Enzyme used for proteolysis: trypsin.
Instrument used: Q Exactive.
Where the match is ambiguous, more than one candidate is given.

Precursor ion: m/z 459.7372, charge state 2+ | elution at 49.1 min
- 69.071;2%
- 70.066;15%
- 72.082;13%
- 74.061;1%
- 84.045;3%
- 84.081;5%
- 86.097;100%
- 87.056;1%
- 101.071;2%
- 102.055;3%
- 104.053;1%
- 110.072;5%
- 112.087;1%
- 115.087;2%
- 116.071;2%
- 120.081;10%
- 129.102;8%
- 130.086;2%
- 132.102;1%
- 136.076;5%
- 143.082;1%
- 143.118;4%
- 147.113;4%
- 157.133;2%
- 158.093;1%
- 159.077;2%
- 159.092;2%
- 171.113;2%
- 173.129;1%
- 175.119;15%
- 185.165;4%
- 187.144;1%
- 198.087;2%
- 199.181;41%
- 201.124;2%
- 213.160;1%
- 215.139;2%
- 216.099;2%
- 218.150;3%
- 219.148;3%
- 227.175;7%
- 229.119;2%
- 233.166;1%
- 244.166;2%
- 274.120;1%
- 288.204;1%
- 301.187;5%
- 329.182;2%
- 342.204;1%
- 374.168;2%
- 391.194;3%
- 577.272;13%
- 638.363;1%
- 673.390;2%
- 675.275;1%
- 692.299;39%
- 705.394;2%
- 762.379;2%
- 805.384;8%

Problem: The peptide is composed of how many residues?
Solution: The peptide has 7 residues.

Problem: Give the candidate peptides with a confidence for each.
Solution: IIDWTDR, 98%

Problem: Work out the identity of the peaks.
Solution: {"imm. L/I": 86.10, "a2": 199.18, "y5": 692.30, "y1": 175.12, "y4": 577.27, "y6": 805.38, "b2": 227.18, "y3": 391.19, "imm. W": 159.09, "y3-NH3": 374.17, "internal ID": 229.12, "internal ID-CO": 201.12, "y5-NH3": 675.28, "y1-NH3": 158.09, "imm. T": 74.06, "imm. R-NH3": 112.09, "b3": 342.20}

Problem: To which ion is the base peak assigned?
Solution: m/z 86.097, ion imm. L/I, the immonium ion of leucine or isoleucine.